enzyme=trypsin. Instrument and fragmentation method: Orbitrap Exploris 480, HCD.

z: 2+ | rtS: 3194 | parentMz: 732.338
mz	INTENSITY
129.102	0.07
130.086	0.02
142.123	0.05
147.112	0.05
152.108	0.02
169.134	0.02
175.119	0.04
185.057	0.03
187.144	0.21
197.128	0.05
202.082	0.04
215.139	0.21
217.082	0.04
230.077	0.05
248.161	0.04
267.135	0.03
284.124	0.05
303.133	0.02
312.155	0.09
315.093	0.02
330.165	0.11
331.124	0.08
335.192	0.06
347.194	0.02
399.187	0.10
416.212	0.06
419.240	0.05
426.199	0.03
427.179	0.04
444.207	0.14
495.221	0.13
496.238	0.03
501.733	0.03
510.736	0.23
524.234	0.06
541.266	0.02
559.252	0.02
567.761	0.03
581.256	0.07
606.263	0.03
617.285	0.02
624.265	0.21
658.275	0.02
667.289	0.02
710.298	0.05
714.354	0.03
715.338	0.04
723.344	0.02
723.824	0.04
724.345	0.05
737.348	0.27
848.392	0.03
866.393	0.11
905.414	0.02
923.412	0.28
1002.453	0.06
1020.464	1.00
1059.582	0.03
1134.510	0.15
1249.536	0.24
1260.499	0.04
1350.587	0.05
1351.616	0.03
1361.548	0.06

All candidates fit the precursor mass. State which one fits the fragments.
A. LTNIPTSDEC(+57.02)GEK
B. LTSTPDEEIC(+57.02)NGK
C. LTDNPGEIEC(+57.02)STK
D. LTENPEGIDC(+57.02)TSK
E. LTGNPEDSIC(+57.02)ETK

C, sequence LTDNPGEIEC(+57.02)STK. In terms of matched b and y ions, the counts are 4 for A, 4 for B, 18 for C, 7 for D and 6 for E.

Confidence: 0.99
Assignments: 129.10 y1-H2O+, 130.09 y1-NH3+, 147.11 y1+, 187.14 a2+, 197.13 b2-H2O+, 202.08 int. DN-CO, 215.14 b2+, 217.08 int. TD, 230.08 int. DN, 248.16 y2+, 284.12 int. PGE, 312.16 b3-H2O+, 330.17 b3+, 331.12 int. TDN, 335.19 y3+, 416.21 a4+, 426.20 b4-H2O+, 427.18 b4-NH3+, 444.21 b4+, 495.22 y4+, 501.73 y9-H2O++, 510.74 y9++, 524.23 b5-NH3+, 541.27 b5+, 567.76 y10++, 581.26 b6-NH3+, 624.27 y5+, 710.30 b7-NH3+, 723.82 precursor-NH3++, 737.35 y6+, 866.39 y7+, 923.41 y8+, 1002.45 y9-H2O+, 1020.46 y9+, 1134.51 y10+, 1249.54 y11+, 1350.59 y12+